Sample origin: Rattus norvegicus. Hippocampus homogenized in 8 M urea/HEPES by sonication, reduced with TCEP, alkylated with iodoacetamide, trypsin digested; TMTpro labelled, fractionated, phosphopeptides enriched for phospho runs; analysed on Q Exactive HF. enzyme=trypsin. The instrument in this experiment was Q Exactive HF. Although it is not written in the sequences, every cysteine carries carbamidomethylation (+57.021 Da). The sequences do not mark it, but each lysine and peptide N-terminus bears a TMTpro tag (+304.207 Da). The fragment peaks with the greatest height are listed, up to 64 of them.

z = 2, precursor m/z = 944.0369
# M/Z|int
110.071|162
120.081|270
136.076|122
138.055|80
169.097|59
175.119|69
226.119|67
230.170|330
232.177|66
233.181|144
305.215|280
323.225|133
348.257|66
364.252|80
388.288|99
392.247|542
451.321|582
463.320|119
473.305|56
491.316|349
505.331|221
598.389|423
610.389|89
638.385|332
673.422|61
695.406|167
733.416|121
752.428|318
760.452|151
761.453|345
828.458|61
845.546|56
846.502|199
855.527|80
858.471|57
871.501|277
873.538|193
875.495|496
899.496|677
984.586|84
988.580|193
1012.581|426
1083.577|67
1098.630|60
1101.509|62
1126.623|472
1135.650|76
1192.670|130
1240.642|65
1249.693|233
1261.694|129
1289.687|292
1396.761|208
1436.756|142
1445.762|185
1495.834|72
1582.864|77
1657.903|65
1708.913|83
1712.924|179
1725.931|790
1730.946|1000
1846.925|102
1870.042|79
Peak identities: [(451.321, "y1"), (598.389, "y2"), (761.453, "y3"), (875.495, "y4"), (988.580, "y5"), (1135.650, "y6"), (1192.670, "y7"), (1249.693, "y8"), (1396.761, "y9"), (1495.834, "y10"), (392.247, "b1"), (491.316, "b2"), (638.385, "b3"), (695.406, "b4"), (752.428, "b5"), (899.496, "b6"), (1012.581, "b7"), (1126.623, "b8"), (1289.687, "b9"), (1436.756, "b10"), (858.471, "y4-NH3"), (473.305, "b2-H2O"), (364.252, "a1"), (463.320, "a2"), (610.389, "a3"), (871.501, "a6"), (984.586, "a7"), (1098.630, "a8"), (1261.694, "a9"), (120.081, "immonium F"), (136.076, "immonium Y"), (305.215, "cleaved tag")]
What it could be:
- SVFGGFINYFK, 99%
Matched intensity: 61% | Cleavages seen: 10 of 10 | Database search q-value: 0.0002 | Protein's organism: Rattus norvegicus | Observed mass: 1886.059 Da | Stretches of unproven order: none